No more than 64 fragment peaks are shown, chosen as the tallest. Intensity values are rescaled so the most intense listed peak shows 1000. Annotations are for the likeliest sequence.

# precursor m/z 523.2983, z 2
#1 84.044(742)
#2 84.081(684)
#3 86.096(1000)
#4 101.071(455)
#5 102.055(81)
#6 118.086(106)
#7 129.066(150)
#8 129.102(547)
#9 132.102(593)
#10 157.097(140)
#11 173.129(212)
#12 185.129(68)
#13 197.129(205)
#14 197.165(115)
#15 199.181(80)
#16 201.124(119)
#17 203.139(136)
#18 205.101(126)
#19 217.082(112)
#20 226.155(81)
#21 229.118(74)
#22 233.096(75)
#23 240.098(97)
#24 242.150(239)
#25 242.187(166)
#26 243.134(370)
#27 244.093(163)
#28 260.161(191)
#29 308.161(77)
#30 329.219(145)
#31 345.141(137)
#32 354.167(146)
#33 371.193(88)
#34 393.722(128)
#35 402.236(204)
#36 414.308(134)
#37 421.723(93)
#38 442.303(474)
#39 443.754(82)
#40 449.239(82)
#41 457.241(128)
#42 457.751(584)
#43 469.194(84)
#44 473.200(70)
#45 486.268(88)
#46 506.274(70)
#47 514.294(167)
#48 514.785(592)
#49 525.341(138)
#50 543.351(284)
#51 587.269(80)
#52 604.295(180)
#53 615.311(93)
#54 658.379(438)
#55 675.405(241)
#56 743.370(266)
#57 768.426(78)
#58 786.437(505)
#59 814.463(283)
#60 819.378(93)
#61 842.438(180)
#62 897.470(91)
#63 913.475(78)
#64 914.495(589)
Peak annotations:
- 132.102: y1
- 260.161: y2
- 604.295: y5
- 242.187: b2
- 329.219: b3
- 442.303: b4
- 543.351: b5
- 658.379: b6
- 786.437: b7
- 393.722: b7++
- 914.495: b8
- 457.751: b8++
- 242.150: y2-H2O
- 243.134: y2-NH3
- 371.193: y3-NH3
- 587.269: y5-NH3
- 525.341: b5-H2O
- 768.426: b7-H2O
- 897.470: b8-NH3
- 449.239: b8-NH3++
- 414.308: a4
- 514.294: precursor-H2O++
- 514.785: precursor-NH3++
- 173.129: internal LS-CO
- 201.124: internal LS
- 217.082: internal TD
- 244.093: internal DQ
- 345.141: internal TDQ
- 473.200: internal TDQQ
- 84.044: immonium Q-NH3
- 84.081: immonium K-NH3
- 86.096: immonium L/I
- 101.071: immonium Q
Match: KLSITDQQL
Conf.: almost certain
Formula: C45H80N12O16
Calculated mass: 1044.5815 Da
Backbone bonds with an ion: 7 of 8
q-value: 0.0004
Protein's organism: Homo sapiens
Measured neutral mass: 1044.582 Da

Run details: Sample from Homo sapiens. The sample: run type: fraction series; strain: SK-N-MC expressing HLA-A*02:01; material: cells; health: Ewing sarcoma; treatment: interferon gamma; dose: 100 IU/mL; time: 24 h; extract: HLA class I peptides (bb7.2 immunoprecipitation); fraction: 7. Digestion: none; peptides measured without protease treatment. Precursors were fragmented using HCD; instrument: Orbitrap Fusion.